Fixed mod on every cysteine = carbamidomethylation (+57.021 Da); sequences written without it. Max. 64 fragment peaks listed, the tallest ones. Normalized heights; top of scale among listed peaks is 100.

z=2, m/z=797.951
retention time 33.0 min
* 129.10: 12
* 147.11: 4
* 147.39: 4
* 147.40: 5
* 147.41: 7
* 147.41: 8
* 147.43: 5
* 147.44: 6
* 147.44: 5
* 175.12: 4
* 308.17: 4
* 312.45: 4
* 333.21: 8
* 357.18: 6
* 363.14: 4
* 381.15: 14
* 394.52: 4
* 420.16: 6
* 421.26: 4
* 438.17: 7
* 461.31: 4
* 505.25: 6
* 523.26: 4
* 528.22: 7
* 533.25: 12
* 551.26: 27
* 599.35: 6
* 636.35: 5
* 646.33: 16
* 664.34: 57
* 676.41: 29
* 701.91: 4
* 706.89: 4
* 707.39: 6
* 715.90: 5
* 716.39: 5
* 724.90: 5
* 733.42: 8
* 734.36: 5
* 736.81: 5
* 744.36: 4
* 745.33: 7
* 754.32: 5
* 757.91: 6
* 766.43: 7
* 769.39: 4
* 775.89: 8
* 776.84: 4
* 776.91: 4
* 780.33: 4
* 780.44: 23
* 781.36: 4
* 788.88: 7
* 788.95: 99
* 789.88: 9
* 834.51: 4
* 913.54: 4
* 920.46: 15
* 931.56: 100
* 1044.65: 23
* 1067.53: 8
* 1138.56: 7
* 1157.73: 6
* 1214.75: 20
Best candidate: ENHGLLPPLYKSVK
Probability: 99%
Theoretical neutral mass: 1593.8879 Da
Explained intensity: 70%
Assignments:
931.56 y8
788.95 p-H2O++
664.34 b6
676.41 y12++
551.26 b5
1044.65 y9
1214.75 y11
646.33 b6-H2O
381.15 b3
129.10 y1-H2O
533.25 b5-H2O
333.21 y3
733.42 y13++
438.17 b4
420.16 b4-H2O
599.35 internal-PPLYK
1157.73 y10
716.39 b13-NH3++
715.90 b13-H2O++
724.90 b13++
636.35 a6
363.14 b3-H2O
913.54 y8-H2O
421.26 internal-HGLL
523.26 a5
744.36 b7-NH3
834.51 y7
147.11 y1
308.17 internal-HGL
461.31 y4

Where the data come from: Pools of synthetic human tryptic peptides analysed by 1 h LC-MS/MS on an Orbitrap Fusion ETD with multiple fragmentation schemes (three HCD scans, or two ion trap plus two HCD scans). Sample conditions: run type: standard. Dissociation method: HCD. These are synthetic peptides, not a digest.